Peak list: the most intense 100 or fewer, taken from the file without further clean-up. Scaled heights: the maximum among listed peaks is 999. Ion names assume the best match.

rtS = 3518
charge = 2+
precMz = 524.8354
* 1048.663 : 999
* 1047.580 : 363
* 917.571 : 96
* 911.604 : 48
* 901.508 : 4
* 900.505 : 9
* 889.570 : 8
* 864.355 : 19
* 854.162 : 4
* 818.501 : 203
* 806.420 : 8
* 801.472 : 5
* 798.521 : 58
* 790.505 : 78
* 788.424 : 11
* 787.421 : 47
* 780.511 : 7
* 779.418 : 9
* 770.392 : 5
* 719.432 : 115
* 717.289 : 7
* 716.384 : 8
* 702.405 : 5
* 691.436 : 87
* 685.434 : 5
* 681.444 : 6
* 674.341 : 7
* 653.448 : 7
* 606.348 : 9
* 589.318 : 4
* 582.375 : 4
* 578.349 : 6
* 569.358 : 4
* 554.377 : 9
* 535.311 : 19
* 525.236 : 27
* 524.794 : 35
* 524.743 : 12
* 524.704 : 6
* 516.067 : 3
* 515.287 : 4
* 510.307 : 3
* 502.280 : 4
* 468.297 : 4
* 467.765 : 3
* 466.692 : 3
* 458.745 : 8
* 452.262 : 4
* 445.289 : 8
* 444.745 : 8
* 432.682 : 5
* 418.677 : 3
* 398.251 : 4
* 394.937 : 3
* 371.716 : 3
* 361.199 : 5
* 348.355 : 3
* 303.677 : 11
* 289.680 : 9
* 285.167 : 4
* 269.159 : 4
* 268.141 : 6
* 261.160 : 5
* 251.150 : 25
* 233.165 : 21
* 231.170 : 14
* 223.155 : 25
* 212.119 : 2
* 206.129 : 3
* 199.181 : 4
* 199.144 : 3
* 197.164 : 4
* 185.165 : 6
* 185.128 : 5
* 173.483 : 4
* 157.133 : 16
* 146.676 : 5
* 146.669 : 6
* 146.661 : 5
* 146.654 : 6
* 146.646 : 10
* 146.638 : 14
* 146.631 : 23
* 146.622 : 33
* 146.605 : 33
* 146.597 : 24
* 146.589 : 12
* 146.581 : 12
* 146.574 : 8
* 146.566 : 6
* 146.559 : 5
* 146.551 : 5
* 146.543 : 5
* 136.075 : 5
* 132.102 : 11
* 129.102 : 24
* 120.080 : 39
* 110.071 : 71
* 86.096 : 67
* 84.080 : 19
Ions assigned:
ion	m/z
prec	1048.663
b7	818.501
b6	719.432
b8	917.571
a6	691.436
a7	790.505
H immonium	110.071
L/I immonium	86.096
y7	798.521
y8	911.604
a2	223.155
b2	251.150
b4	535.311
y2	231.170
y1	132.102
b5(2+)	303.677
b5	606.348
a8	889.570
a5	578.349
b3-H2O	361.199
b6-NH3	702.405
b7-NH3	801.472
b5-NH3	589.318
int LQR	398.251
Best match: HLQRALVVL, probability 99%
Cleavages seen: 7 of 8
Protein: Transforming growth factor beta-3 proprotein (TGFB3, P10600)
Order taken from the database: Q3-R4

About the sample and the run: The material is from Homo sapiens. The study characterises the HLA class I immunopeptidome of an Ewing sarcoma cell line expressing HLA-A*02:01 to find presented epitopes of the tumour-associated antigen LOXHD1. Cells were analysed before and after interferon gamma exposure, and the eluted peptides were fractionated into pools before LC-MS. Conditions of this sample: run type: fraction series; strain: SK-N-MC expressing HLA-A*02:01; material: cells; health: Ewing sarcoma; treatment: untreated; extract: HLA class I peptides (bb7.2 immunoprecipitation); fraction: 4. The analysis was done without digesting the sample with a protease. MS used: Orbitrap Fusion.